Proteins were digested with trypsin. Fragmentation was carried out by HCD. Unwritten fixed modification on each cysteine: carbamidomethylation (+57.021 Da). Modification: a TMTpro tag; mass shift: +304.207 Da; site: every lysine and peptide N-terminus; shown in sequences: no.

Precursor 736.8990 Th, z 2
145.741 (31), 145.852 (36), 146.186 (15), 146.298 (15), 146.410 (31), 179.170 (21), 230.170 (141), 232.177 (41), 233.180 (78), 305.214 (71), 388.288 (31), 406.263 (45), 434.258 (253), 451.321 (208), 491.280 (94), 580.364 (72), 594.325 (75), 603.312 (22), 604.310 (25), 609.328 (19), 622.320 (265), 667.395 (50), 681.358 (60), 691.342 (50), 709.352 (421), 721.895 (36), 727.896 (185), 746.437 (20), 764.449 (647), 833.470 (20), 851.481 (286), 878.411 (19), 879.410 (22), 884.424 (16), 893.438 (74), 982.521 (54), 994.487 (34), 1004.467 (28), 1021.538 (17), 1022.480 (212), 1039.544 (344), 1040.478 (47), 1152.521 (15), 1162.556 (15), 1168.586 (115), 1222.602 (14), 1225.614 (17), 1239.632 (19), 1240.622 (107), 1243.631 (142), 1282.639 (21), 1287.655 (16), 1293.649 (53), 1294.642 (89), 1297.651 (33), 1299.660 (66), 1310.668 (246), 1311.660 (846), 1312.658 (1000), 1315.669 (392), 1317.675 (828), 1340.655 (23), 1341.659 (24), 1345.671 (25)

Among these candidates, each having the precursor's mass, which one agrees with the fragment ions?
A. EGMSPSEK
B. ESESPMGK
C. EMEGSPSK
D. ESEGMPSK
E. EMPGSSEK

It's A: EGMSPSEK. Series b and y, matched ions: 13 for A, 4 for B, 4 for C, 4 for D and 7 for E.

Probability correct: 0.99
Interpreted peaks: 305.214: tag ion; 406.263: a1; 434.258: b1; 451.321: y1; 491.280: b2; 580.364: y2; 594.325: a3; 604.310: b3-H2O; 622.320: b3; 667.395: y3; 681.358: a4; 691.342: b4-H2O; 709.352: b4; 727.896: precursor-H2O^2+; 746.437: y4-H2O; 764.449: y4; 833.470: y5-H2O; 851.481: y5; 893.438: b6; 982.521: y6; 994.487: a7; 1004.467: b7-H2O; 1021.538: y7-H2O; 1022.480: b7; 1039.544: y7